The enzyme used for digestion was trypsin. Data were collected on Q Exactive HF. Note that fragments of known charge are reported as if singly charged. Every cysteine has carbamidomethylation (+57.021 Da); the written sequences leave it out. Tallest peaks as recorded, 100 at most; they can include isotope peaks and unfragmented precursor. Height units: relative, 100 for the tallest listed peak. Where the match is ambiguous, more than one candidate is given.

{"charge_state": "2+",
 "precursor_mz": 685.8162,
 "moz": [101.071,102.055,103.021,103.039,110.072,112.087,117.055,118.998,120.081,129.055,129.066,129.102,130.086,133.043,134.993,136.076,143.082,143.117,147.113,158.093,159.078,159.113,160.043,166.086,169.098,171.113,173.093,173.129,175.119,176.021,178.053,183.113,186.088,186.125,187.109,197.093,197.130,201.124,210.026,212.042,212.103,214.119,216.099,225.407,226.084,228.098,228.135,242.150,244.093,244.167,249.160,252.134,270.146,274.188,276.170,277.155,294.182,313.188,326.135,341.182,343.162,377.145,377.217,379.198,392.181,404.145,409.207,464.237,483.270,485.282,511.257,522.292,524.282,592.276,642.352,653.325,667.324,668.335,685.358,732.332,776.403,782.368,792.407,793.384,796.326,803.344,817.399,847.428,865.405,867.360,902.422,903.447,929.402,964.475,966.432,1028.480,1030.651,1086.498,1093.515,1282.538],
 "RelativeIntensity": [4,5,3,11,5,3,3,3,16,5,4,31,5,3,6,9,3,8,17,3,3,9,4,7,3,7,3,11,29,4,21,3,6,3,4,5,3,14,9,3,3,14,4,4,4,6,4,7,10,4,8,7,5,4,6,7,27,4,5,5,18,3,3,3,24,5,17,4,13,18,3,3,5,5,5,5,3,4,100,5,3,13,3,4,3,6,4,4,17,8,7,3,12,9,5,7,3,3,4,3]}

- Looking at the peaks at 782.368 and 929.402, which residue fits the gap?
  The match is methionine (M) with oxidation: gap 147.034, residue mass 147.035.

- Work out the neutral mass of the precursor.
  By the relation M = (m/z − 1.00728) × 2, M is 1369.618 Da.

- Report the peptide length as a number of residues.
  Its length is 11 residues.

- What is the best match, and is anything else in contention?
  VNEVM[Oxidation]EEFTTR
Confidence in the match: 99%
Other possibilities: none close

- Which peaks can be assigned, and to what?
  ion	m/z
imm(E)	102.06
imm(R-17)	112.09
imm(F)	120.08
y1-17	158.09
y1	175.12
a2	186.13
b2-17	197.09
b2	214.12
y2	276.17
b3-17	326.14
b3	343.16
y3	377.22
y4	524.28
y5	653.33
y6	782.37
y7-64	865.41
y7	929.40
y8-64	964.48
y8	1028.48
y9-64	1093.52

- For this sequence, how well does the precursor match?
  Theoretical m/z = 685.8165, thus error = -0.4 ppm.

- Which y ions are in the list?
  y1, y2, y3, y4, y5, y6, y7 and y8.

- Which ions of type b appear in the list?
  b2 and b3.

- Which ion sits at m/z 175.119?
  m/z 175.119, ion y1, the last residue (R), charge 1+.